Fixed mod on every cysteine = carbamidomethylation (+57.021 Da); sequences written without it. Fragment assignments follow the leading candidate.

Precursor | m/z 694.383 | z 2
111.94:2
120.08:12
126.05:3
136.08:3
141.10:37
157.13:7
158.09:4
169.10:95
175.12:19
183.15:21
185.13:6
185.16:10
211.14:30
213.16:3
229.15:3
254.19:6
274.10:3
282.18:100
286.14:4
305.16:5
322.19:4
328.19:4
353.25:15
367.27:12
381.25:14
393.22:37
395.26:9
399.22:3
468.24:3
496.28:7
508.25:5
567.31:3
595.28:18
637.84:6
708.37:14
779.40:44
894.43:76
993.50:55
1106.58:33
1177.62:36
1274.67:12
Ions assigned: immonium F (120.08) | int(PA-28) (141.10) | int(AL-28) (157.13) | y1-17 (158.09) | int(PA) (169.10) | y1 (175.12) | a2 (183.15) | int(AL) (185.13) | int(LV-28) (185.16) | b2 (211.14) | int(LV) (213.16) | a3 (254.19) | int(SDA) (274.10) | b3 (282.18) | int(VDA) (286.14) | y2-17 (305.16) | y2 (322.19) | int(LVD) (328.19) | a4 (367.27) | int(PALV) (381.25) | y3 (393.22) | b4 (395.26) | int(ALVD) (399.22) | int(PALVD) (496.28) | y4 (508.25) | int(PALVDA) (567.31) | y5 (595.28) | y12^2+ (637.84) | y6 (708.37) | y7 (779.40) | y8 (894.43) | y9 (993.50) | y10 (1106.58) | y11 (1177.62) | y12 (1274.67)
Hits:
1) IPALVDAISDAFR - 0.99
Modifications: none; Calculated monoisotopic mass: 1386.7507 Da; Cleavages seen: 12 of 12; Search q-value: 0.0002; Neutral mass: 1386.751 Da

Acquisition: The sample derives from Synechococcus elongatus PCC 7942 = FACHB-805. Recorded for this sample: strain: PCC 7942; material: isolated thylakoid membranes; genotype: wild type; medium: BG11; treatment: growth light (40 µmol photons m-2 s-1); time: 14 days. The digest was prepared with trypsin. Measurements were performed with Q Exactive as the instrument.